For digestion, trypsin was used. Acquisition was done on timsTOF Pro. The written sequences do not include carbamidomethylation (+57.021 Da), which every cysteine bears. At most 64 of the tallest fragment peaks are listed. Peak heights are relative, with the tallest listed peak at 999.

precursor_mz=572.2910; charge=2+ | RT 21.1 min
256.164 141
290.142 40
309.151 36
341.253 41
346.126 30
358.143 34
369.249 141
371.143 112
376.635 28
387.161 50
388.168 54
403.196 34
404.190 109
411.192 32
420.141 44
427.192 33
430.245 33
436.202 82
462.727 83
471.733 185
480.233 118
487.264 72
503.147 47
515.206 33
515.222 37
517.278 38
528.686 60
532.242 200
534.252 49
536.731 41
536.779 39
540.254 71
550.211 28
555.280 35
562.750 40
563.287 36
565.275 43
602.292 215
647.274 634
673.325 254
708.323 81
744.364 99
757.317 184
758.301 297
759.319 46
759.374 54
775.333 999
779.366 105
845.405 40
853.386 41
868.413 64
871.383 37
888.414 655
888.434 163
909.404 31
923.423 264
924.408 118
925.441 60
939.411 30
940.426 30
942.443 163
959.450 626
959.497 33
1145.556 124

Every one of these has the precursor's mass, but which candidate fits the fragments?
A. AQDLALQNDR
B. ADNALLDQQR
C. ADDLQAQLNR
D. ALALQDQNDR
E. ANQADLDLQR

ALALQDQNDR (D).

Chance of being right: 0.99
Assignments: 290.14 (y2); 404.19 (y3); 532.24 (y4); 647.27 (y5); 775.33 (y6); 388.17 (y6^2+); 888.41 (y7); 959.45 (y8); 480.23 (y8^2+); 536.78 (y9^2+); 256.16 (b3); 369.25 (b4); 387.16 (y3-17); 515.22 (y4-17); 757.32 (y6-18); 758.30 (y6-17); 871.38 (y7-17); 436.20 (y7-17^2+); 942.44 (y8-17); 341.25 (a4); 563.29 (precursor-18^2+)